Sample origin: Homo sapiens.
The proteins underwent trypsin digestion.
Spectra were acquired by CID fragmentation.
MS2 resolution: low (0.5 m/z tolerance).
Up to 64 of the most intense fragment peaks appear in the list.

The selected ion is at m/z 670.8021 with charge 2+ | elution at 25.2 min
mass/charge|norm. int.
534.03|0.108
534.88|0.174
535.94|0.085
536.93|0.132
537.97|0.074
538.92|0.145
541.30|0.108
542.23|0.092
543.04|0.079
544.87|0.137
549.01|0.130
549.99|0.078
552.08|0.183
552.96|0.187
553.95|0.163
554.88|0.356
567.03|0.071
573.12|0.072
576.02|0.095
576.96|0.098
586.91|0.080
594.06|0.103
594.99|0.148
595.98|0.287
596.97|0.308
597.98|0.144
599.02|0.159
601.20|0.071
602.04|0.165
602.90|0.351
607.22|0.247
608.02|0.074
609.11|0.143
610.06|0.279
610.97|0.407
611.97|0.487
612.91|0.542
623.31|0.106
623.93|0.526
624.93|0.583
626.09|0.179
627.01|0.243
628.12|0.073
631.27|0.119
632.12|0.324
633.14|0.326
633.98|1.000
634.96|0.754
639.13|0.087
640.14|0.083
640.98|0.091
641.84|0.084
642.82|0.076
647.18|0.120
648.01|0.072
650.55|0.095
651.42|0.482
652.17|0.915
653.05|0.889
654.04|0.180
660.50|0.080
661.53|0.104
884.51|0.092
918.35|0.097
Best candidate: RGETESEEFEK
Confidence in the match: 0.60
Runners-up: anything else (prob. 0.40)
Measured neutral mass: 1339.590 Da
Labelled peaks: y4 (552.08), b8 (918.35), b5 (573.12)